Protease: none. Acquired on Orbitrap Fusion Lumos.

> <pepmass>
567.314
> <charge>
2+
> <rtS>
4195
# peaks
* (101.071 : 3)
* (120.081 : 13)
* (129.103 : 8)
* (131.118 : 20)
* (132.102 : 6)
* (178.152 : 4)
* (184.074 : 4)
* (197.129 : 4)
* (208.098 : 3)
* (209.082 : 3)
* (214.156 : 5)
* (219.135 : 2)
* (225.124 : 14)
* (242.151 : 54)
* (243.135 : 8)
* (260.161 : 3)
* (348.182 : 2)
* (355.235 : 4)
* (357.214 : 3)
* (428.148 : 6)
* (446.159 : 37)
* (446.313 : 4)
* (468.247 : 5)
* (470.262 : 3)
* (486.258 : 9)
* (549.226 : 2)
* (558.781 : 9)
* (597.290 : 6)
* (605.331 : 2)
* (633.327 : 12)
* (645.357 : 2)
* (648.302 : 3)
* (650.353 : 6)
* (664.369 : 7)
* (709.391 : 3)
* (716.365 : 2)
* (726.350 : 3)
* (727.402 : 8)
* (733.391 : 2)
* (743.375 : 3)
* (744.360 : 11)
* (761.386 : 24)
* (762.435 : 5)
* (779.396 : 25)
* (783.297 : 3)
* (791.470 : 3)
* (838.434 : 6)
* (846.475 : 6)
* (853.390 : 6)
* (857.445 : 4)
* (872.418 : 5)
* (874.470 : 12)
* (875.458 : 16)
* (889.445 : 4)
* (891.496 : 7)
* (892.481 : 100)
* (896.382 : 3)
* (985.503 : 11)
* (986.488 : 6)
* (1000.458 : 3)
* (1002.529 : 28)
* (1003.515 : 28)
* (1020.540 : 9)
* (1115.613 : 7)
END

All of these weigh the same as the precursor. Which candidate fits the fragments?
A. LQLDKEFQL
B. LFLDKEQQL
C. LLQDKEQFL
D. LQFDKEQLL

It's A: LQLDKEFQL.

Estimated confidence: 0.99
Identified fragments:
ion	m/z
Imm-Q	101.071
Imm-F	120.081
y1	132.102
a2	214.156
b2-NH3	225.124
b2	242.151
y2-NH3	243.135
y2	260.161
b3	355.235
internal-LDK	357.214
b4	470.262
internal-LDKE	486.258
y5	664.369
b6-H2O	709.391
b6	727.402
y6-H2O	761.386
y6	779.396
a7	846.475
b7-NH3	857.445
b7	874.470
y7-NH3	875.458
y7	892.481
b8-NH3	985.503
b8	1002.529
y8-NH3	1003.515
y8	1020.540